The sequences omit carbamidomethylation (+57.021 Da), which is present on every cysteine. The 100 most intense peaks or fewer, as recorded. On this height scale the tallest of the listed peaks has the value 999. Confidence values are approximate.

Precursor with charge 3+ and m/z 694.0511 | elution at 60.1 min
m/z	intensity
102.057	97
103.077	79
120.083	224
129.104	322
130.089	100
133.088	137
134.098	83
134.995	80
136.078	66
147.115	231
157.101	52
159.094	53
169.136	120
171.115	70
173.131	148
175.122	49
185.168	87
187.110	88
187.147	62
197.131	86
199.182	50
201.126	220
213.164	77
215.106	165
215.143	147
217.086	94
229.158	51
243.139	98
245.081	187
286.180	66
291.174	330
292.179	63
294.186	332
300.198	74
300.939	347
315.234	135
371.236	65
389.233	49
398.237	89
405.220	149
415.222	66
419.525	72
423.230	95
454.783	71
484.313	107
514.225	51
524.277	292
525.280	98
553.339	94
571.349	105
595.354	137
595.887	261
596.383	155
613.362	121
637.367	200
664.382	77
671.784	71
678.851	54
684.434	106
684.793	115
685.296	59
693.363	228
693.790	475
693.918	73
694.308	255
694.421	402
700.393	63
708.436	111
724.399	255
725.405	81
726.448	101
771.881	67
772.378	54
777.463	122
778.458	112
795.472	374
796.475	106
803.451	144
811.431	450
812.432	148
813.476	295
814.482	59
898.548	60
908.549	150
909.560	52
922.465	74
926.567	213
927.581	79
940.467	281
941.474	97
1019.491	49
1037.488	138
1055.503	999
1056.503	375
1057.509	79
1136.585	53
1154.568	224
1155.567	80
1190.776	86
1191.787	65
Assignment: EIKEIISLVDESSLTEFK, probability 99%
Modifications: none
Elemental formula: C93H154N20O33
Matched intensity: 61%
Protein: Biotin carboxyl carrier protein of acetyl-CoA carboxylase (accB, A0A1D2L755)
Position in protein: 6-23
Organism: Brochothrix thermosphacta
Neutral mass: 2079.131 Da
Labelled peaks: 1055.503 = y9+, 811.431 = y7+, 1056.503 = y9+ 13C, 795.472 = b7-H2O+, 294.186 = y2+, 129.104 = y1-H2O+, 813.476 = b7+, 524.277 = y4+, 940.467 = y8+, 724.399 = y6+, 147.115 = y1+, 120.083 = imm. F, 1154.568 = y10+, 201.126 = int(IS), 926.567 = b8+, 637.367 = y5+, 245.081 = int(DE), 215.106 = int(VD), 908.549 = b8-H2O+, 405.220 = y3-H2O+, 812.432 = y7+ 13C, 173.131 = int(IS-CO), 215.143 = a2+, 1037.488 = y9-H2O+, 595.354 = b5-H2O+, 613.362 = b5+, 708.436 = b6-H2O+, 796.475 = b7-H2O+ 13C, 726.448 = b6+, 130.089 = y1-NH3+, 525.280 = y4+ 13C, 243.139 = b2+, 941.474 = y8+ 13C, 102.057 = a1+, 423.230 = y3+, 217.086 = int(ES), 398.237 = b7-H2O++, 187.110 = int(VD-CO), 185.168 = int(LV-CO), 725.405 = y6+ 13C, 1155.567 = y10+ 13C, 1057.509 = y9+ 13C2, 213.164 = int(LV), 922.465 = y8-H2O+, 300.198 = int(SLV), 454.783 = b8-H2O++, 415.222 = int(SLVD), 371.236 = b3+, 814.482 = b7+ 13C, 909.560 = b8-H2O+ 13C

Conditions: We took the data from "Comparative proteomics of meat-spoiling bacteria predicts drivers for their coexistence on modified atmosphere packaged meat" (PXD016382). Experimental condition: material: bacterial cells; medium: meat simulation medium; time: exponential growth phase. Protein digestion was performed with trypsin. Instrument: Q Exactive HF-X, HCD.